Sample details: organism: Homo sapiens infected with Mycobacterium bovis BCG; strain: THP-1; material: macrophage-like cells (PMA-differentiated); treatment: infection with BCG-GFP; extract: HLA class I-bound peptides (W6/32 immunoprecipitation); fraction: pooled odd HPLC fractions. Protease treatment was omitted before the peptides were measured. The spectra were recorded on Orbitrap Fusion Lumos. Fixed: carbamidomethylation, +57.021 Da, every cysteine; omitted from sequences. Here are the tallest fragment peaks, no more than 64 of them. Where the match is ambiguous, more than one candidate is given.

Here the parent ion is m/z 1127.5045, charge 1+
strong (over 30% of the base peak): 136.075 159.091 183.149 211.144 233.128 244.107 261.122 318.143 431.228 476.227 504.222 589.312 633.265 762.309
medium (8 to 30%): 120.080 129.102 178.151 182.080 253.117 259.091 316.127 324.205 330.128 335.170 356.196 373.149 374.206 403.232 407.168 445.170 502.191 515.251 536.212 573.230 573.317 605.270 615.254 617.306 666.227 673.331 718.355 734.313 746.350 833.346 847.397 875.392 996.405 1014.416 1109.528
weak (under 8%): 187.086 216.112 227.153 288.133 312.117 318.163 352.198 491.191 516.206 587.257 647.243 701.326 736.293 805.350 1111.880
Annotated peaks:
ion	m/z
y1 +Y	182.080
y2 +A	253.117
y8	1014.416
b2 +LP	211.144
b3 +Y	374.206
b4 +G	431.228
b5 +W	617.306
b6 +E	746.350
b7 +E	875.392
y6-H2O	736.293
y8-H2O	996.405
a2	183.149
a4	403.232
a5	589.312
a6	718.355
a7	847.397
internal-EEA-H2O	312.117
internal-PYG	318.143
internal-EEA	330.128
internal-GWE	373.149
internal-YGW	407.168
internal-WEE	445.170
internal-GWEE	502.191
internal-PYGW	504.222
internal-WEEA	516.206
internal-YGWE	536.212
internal-PYGWE	633.265
internal-PYGWEE	762.309
imm(Y)	136.075
imm(W)	159.091
Suggested sequence: LPYGWEEAY (confident, 99%)
Modifications: none
Calculated monoisotopic mass: 1126.4971 Da
Bonds covered: 8 of 8
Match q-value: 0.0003
Protein match: Syntaxin-binding protein 4 (STXBP4, Q6ZWJ1)
Residues: 498-506
Measured neutral mass: 1126.497 Da
Stretches of unproven order: none